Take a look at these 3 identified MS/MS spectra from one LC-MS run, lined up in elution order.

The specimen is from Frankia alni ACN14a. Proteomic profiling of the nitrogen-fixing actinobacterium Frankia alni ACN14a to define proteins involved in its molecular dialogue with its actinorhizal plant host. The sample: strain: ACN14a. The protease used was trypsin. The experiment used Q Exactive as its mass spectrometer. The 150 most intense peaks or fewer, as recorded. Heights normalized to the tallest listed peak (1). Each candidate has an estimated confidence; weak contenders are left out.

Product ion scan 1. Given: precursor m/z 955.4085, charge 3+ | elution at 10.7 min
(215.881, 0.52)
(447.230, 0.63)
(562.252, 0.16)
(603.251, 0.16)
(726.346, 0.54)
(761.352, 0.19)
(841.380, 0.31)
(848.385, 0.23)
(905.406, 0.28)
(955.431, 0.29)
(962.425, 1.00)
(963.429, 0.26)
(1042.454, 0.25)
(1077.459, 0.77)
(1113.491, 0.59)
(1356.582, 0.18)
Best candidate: RPDASAQDGGSAQDGGSTQDGGSAQDGGSAR selected as M+1, probability 90%
Elemental formula: C107H171N41O52
Theoretical neutral mass: 2862.1997 Da
Backbone bonds with an ion: 12 of 30
Peaks accounted for:
- 447.230: y5
- 562.252: y6
- 761.352: y8
- 848.385: y9
- 905.406: y10
- 962.425: y11
- 1077.459: y12
- 726.346: b7
- 841.380: b8
- 1042.454: b11
- 1113.491: b12
- 1356.582: b14
- 963.429: y11 M+1

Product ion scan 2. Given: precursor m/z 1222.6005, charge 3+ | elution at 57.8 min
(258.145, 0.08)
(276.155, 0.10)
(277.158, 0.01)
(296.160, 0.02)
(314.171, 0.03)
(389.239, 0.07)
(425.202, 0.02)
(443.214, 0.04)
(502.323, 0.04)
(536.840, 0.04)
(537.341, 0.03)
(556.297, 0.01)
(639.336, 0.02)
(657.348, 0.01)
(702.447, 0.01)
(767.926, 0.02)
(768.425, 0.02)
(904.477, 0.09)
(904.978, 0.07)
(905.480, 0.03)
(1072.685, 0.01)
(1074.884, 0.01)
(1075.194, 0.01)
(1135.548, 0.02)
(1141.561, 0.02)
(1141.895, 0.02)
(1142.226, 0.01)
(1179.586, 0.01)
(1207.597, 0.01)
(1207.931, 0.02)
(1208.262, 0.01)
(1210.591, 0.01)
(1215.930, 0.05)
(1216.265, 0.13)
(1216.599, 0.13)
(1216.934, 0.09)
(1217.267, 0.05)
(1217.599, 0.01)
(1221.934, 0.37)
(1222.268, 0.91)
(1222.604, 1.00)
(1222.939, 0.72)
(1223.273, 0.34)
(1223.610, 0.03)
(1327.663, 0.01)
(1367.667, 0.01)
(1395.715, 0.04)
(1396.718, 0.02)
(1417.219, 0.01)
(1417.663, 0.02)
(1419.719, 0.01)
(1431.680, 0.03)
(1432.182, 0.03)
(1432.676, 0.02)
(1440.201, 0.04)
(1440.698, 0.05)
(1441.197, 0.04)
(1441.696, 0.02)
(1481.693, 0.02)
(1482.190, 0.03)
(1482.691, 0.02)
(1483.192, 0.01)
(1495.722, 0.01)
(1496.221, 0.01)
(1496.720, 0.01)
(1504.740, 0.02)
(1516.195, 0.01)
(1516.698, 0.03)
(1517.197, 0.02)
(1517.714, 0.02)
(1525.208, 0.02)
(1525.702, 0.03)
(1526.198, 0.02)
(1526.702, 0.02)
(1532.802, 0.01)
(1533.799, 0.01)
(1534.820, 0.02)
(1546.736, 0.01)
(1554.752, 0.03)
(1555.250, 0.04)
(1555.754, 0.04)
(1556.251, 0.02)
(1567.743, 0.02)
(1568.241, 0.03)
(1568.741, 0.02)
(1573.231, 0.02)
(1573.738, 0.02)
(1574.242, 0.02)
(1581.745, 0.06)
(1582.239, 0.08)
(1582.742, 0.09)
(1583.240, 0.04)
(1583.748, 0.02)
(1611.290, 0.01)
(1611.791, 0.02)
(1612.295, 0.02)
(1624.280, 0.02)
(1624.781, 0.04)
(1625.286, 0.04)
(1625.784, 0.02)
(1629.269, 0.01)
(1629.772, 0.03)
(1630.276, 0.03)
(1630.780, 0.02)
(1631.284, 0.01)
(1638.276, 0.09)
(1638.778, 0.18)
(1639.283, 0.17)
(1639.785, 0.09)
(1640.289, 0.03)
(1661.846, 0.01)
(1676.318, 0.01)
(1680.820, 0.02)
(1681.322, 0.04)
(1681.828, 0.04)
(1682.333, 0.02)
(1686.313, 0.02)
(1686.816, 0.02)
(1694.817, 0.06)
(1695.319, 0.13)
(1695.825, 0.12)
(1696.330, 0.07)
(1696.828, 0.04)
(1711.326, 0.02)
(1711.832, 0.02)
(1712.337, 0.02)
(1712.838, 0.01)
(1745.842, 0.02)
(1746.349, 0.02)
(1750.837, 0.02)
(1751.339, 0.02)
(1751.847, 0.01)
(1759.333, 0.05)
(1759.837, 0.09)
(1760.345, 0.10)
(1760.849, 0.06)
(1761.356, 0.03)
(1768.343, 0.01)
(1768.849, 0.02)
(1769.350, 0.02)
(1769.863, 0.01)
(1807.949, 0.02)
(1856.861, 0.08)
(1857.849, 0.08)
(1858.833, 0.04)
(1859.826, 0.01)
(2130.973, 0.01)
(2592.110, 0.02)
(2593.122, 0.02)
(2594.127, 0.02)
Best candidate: EIAELTQPERVEWC[Carbamidomethyl]DGSEAEFDRLTSLLIEK selected as M+2, probability 99%
Elemental formula: C159H251N41O56S
Theoretical neutral mass: 3662.7774 Da
Backbone bonds with an ion: 16 of 30
Peaks accounted for:
- 276.155: y2
- 389.239: y3
- 502.323: y4
- 702.447: y6
- 1072.685: y9
- 536.840: y9 2+
- 1534.820: y13
- 767.926: y13 2+
- 1807.949: y16
- 904.477: y16 2+
- 1440.201: y24 2+
- 1554.752: y26 2+
- 1611.290: y27 2+
- 1711.326: y29 2+
- 314.171: b3
- 443.214: b4
- 556.297: b5
- 657.348: b6
- 1395.715: b12
- 1856.861: b15
- 2592.110: b22
- 1481.693: b25 2+
- 1525.208: b26 2+
- 1581.745: b27 2+
- 1638.276: b28 2+
- 1694.817: b29 2+
- 1759.333: b30 2+
- 258.145: y2-H2O
- 1431.680: y24-NH3 2+
- 1495.722: y25-NH3 2+
- 296.160: b3-H2O
- 425.202: b4-H2O
- 639.336: b6-H2O
- 1516.195: b26-H2O 2+
- 1573.231: b27-NH3 2+
- 1629.269: b28-H2O 2+
- 1750.837: b30-NH3 2+
- 1215.930: prec-H2O 3+
- 1221.934: prec 3+
- 277.158: y2 M+1
- 537.341: y9 2+ M+1
- 768.425: y13 2+ M+1
- 904.978: y16 2+ M+1
- 905.480: y16 2+ M+2
- 1216.265: prec-H2O 3+ M+1
- 1216.599: prec-H2O 3+ M+2
- 1216.934: prec-H2O 3+ M+3
- 1222.268: prec 3+ M+1
- 1222.604: prec 3+ M+2
- 1222.939: prec 3+ M+3
- 1396.718: b12 M+1
- 1432.182: y24-NH3 2+ M+1
- 1432.676: y24-NH3 2+ M+2
- 1440.698: y24 2+ M+1
- 1441.197: y24 2+ M+2
- 1441.696: y24 2+ M+3
- 1482.190: b25 2+ M+1
- 1482.691: b25 2+ M+2
- 1483.192: b25 2+ M+3
- 1496.221: y25-NH3 2+ M+1
- 1496.720: y25-NH3 2+ M+2
- 1516.698: b26-H2O 2+ M+1
- 1517.197: b26-H2O 2+ M+2
- 1525.702: b26 2+ M+1
- 1526.198: b26 2+ M+2
- 1526.702: b26 2+ M+3
- 1555.250: y26 2+ M+1
- 1555.754: y26 2+ M+2
- 1556.251: y26 2+ M+3
- 1573.738: b27-NH3 2+ M+1
- 1574.242: b27-NH3 2+ M+2
- 1582.239: b27 2+ M+1
- 1582.742: b27 2+ M+2
- 1583.240: b27 2+ M+3
- 1611.791: y27 2+ M+1
- 1612.295: y27 2+ M+2
- 1629.772: b28-H2O 2+ M+1
- 1630.276: b28-H2O 2+ M+2
- 1630.780: b28-H2O 2+ M+3
- 1638.778: b28 2+ M+1
- 1639.283: b28 2+ M+2
- 1639.785: b28 2+ M+3
- 1695.319: b29 2+ M+1
- 1695.825: b29 2+ M+2
- 1696.330: b29 2+ M+3
- 1711.832: y29 2+ M+1
- 1712.337: y29 2+ M+2
- 1712.838: y29 2+ M+3
- 1751.339: b30-NH3 2+ M+1
- 1751.847: b30-NH3 2+ M+2
- 1759.837: b30 2+ M+1
- 1760.345: b30 2+ M+2
- 1760.849: b30 2+ M+3
- 1857.849: b15 M+1
- 2593.122: b22 M+1
- 2594.127: b22 M+2

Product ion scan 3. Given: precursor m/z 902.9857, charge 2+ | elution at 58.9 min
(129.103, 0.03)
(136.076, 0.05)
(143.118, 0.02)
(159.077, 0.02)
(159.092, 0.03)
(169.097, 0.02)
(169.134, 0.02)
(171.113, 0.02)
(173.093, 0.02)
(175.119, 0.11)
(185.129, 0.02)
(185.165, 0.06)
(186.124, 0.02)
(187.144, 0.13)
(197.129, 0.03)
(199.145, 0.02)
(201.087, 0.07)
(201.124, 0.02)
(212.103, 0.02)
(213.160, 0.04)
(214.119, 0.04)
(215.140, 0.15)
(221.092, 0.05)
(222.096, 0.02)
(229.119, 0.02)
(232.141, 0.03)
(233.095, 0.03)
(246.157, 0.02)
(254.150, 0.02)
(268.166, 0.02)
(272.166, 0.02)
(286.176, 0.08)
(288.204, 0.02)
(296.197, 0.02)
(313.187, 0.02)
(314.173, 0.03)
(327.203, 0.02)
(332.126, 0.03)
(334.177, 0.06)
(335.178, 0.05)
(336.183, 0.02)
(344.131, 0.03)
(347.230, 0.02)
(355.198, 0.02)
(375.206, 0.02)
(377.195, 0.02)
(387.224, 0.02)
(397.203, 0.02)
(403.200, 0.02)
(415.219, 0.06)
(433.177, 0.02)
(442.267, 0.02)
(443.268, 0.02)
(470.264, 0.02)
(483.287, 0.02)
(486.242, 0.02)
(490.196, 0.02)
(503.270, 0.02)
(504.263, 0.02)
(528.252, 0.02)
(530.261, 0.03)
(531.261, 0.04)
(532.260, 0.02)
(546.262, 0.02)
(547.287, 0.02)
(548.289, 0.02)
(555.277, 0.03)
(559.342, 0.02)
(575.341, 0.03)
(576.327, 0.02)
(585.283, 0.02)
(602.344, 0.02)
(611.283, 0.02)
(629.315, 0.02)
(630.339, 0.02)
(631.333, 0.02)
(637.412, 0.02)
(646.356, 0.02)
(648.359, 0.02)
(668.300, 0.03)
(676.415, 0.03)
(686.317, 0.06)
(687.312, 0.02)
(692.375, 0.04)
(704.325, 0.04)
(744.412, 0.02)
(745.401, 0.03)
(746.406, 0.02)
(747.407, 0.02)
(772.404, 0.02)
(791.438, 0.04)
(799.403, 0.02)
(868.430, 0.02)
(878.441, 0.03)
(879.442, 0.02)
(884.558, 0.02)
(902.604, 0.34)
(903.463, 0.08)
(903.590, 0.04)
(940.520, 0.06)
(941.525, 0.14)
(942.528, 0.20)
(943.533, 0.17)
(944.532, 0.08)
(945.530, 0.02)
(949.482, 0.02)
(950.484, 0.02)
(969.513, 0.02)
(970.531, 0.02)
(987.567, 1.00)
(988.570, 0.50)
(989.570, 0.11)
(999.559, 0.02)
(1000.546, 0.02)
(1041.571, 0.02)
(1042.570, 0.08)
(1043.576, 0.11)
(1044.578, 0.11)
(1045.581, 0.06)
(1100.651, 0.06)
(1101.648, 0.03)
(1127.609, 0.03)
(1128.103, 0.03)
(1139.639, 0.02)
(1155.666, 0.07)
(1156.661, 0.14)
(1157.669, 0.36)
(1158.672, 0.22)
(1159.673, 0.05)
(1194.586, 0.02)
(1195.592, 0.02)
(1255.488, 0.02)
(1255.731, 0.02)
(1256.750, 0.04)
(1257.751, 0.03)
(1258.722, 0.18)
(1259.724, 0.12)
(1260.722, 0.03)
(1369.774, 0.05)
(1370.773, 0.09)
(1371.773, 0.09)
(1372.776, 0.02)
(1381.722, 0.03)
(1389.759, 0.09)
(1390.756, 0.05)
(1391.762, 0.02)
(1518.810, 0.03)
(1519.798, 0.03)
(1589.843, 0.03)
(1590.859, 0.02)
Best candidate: TLAEMTGIPVVTTLMAR selected as M+1, probability 99%
Elemental formula: C78H138N20O24S2
Theoretical neutral mass: 1802.9634 Da
Backbone bonds with an ion: 12 of 16
Peaks accounted for:
- 175.119: y1
- 246.157: y2
- 377.195: y3
- 692.375: y6
- 791.438: y7
- 987.567: y9
- 1100.651: y10
- 1157.669: y11
- 1258.722: y12
- 1389.759: y13
- 1518.810: y14
- 1589.843: y15
- 215.140: b2
- 286.176: b3
- 415.219: b4
- 546.262: b5
- 704.325: b7
- 970.531: y9-NH3
- 197.129: b2-H2O
- 268.166: b3-H2O
- 528.252: b5-H2O
- 686.317: b7-H2O
- 799.403: b8-H2O
- 187.144: a2
- 387.224: a4
- 143.118: int(GI-CO)
- 159.077: int(TG)
- 171.113: int(GI)
- 173.093: int(AE-CO)
- 185.129: int(LA)
- 199.145: int(VV)
- 201.087: int(AE)
- 201.124: int(VT)
- 233.095: int(MT)
- 296.197: int(PVV)
- 314.173: int(LAE)
- 332.126: int(AEM)
- 403.200: int(MTGI)
- 433.177: int(AEMT)
- 988.570: y9 M+1
- 989.570: y9 M+2
- 1101.648: y10 M+1
- 1158.672: y11 M+1
- 1159.673: y11 M+2
- 1259.724: y12 M+1
- 1260.722: y12 M+2
- 1390.756: y13 M+1
- 1391.762: y13 M+2
- 1590.859: y15 M+1